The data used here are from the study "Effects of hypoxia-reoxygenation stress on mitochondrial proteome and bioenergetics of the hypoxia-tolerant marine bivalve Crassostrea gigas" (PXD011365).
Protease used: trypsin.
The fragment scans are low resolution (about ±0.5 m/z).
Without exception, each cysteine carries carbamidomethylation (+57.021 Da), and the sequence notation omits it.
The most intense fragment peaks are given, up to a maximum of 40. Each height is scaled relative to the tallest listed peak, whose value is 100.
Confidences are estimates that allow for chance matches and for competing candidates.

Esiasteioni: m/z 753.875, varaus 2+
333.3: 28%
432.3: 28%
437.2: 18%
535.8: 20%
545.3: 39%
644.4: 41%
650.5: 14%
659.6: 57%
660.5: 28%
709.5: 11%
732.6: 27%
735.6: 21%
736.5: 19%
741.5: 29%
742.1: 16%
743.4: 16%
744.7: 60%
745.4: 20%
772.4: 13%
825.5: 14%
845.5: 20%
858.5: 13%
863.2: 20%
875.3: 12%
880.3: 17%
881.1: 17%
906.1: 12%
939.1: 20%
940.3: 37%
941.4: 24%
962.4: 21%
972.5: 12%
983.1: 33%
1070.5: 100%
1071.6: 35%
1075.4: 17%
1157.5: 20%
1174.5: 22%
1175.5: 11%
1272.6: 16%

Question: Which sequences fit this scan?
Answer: FSDSPDDVVIVSAR
Match probability: 0.99

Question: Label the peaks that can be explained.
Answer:
mz,ion
333.3,y3
432.3,y4
437.2,b4
535.8,y10++
545.3,y5
644.4,y6
743.4,y7
744.7,parent-H2O++
858.5,y8
863.2,b8
962.4,b9
1070.5,y10
1071.6,y10 M+1
1075.4,b10
1157.5,y11
1174.5,b11
1175.5,b11 M+1
1272.6,y12

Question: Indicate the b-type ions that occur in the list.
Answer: b4, b8, b9, b10 and b11.